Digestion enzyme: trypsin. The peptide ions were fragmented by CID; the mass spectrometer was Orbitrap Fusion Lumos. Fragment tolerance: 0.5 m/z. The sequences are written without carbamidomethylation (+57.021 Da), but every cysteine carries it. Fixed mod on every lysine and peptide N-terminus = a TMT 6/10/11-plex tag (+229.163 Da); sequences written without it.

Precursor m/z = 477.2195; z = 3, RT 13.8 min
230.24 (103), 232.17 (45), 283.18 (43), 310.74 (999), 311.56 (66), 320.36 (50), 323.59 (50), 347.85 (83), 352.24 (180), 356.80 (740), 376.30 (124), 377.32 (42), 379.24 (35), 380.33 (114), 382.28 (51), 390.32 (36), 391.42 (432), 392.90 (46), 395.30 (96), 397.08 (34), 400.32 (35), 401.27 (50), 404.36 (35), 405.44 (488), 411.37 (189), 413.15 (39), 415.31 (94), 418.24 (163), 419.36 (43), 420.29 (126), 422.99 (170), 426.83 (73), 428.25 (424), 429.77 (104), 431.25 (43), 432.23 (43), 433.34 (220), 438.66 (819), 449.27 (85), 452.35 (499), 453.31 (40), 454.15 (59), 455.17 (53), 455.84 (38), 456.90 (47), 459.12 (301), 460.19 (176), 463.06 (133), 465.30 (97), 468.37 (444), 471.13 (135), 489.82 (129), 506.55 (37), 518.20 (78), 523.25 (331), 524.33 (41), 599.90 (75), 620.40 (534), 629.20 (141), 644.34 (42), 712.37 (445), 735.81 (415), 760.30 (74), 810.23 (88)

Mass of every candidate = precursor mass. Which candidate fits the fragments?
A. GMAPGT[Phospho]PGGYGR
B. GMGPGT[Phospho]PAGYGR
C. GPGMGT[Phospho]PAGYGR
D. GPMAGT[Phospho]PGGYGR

Answer: B

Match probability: 0.99
Marked peaks: y2 232.17, y6++ 310.74, y7-H3PO4++ 352.24, b6-H3PO4++ 356.80, a2 390.32, y3 395.30, b2-H2O 400.32, b7-H3PO4++ or b6++ 405.44, b2 418.24, b2 isotope 419.36, y8++ 429.77, y4 452.35, y4 isotope 453.31, b8++ 489.82, y5 523.25, y5 isotope 524.33, b10++ 599.90, y6 620.40, b5 629.20, b6-H3PO4 712.37, y8-H3PO4 760.30, b6 810.23